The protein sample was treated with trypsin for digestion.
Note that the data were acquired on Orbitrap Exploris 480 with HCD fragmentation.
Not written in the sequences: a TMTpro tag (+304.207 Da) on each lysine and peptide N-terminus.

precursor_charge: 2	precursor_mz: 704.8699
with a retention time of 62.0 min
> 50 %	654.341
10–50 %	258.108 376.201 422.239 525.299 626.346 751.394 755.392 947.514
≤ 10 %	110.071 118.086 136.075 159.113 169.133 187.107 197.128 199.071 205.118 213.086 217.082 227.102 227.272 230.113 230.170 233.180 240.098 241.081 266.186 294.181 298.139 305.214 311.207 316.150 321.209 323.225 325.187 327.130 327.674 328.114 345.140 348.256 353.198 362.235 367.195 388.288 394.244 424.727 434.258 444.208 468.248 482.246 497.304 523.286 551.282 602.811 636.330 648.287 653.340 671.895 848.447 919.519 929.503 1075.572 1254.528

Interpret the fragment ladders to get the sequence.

The neutral mass of the precursor (m/z 704.8699, 2+) is 1407.725 Da.

y series read C-terminus first; origin at water plus a proton (19.018):
y1 118.086: +99.068 = V
y2 205.118: +87.032 = S
y? 755.392: +550.274 = a gap, left open
Delta (MH+ - last y): 653.34 = a gap that may be W + Y, after taking off the terminal +304.21 (this step gives no order)

b series, N-terminal residue first, counted from a proton (1.007):
b1 362.235: +361.228 = G with the terminal +304.21
b2 525.299: +163.064 = Y
b3 654.341: +129.042 = E
b4 751.394: +97.053 = P
b5 848.447: +97.053 = P
b6 947.514: +99.067 = V
b7 1075.572: +128.058 = Q
Remainder from the last b ion to MH+ minus water: 315.15 = a gap, left open

Across the two ladders, b 1075.572 to the complement of y 205.118: 129.05 = E

Match = GYEPPVQESV, mass (calc.) = 1407.721 Da.

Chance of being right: 0.99
Assignments: y1 = 118.086, imm(Y) = 136.075, internal PV-CO = 169.133, y2-H2O = 187.107, internal PV = 197.128, internal ES-H2O = 199.071, y2 = 205.118, internal ES = 217.082, internal EP = 227.102, internal QE-CO = 230.113, internal QE-H2O = 240.098, internal QE = 258.108, internal PPV = 294.181, whole tag = 305.214, y3-H2O = 316.150, internal PVQ = 325.187, internal QES-H2O = 327.130, internal QES = 345.140, b1 = 362.235, internal PPVQ = 422.239, y4-H2O = 444.208, a2 = 497.304, b2 = 525.299, internal PPVQE = 551.282, a3 = 626.346, b3-H2O = 636.330, b3 = 654.341, b4 = 751.394, y7 = 755.392, b5 = 848.447, a6 = 919.519, b6-H2O = 929.503, b6 = 947.514, b7 = 1075.572